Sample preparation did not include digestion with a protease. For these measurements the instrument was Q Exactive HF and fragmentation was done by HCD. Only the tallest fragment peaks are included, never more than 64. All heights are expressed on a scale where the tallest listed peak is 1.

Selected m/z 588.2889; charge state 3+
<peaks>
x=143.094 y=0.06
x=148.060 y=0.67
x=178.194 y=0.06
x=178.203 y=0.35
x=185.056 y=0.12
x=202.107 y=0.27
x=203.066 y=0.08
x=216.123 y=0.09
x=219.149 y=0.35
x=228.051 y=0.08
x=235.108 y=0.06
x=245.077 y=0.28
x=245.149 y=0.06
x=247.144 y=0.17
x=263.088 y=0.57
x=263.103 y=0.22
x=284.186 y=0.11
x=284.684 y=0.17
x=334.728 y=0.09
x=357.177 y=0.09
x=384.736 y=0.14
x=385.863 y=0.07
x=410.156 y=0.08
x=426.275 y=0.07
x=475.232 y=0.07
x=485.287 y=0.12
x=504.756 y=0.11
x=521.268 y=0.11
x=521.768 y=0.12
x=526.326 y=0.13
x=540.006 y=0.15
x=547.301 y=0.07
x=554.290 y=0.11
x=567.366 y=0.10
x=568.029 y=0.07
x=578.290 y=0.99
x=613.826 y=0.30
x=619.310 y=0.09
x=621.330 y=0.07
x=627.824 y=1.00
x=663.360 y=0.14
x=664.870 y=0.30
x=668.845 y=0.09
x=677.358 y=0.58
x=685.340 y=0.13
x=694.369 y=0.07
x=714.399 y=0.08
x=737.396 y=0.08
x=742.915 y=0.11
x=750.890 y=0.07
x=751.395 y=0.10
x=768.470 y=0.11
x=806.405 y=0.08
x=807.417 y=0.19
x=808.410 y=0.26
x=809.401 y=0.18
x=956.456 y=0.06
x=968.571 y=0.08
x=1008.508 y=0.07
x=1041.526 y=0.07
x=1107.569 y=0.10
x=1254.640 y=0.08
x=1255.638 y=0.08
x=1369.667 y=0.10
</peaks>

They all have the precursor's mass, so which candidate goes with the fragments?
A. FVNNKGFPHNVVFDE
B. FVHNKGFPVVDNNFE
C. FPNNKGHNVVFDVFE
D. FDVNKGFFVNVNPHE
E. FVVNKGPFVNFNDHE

Choice A, FVNNKGFPHNVVFDE.

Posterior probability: 0.99
Fragment ions:
* 627.82 = b11²⁺
* 578.29 = b10²⁺
* 148.06 = y1
* 677.36 = b12²⁺
* 263.09 = y2
* 219.15 = a2
* 245.08 = y2-H2O
* 808.41 = b14²⁺
* 263.10 = internal-FD
* 807.42 = b7
* 247.14 = b2
* 521.77 = b9²⁺ iso1
* 521.27 = b9²⁺
* 751.40 = b13²⁺ iso1
* 619.31 = b11-NH3²⁺
* 668.85 = b12-NH3²⁺
* 410.16 = y3
* 1255.64 = b11 iso1
* 1254.64 = b11
* 547.30 = internal-PHNVV
* 694.37 = internal-PHNVVF
* 475.23 = b4
* 1041.53 = b9
* 750.89 = b13²⁺
* 956.46 = y8
* 235.11 = internal-FD-CO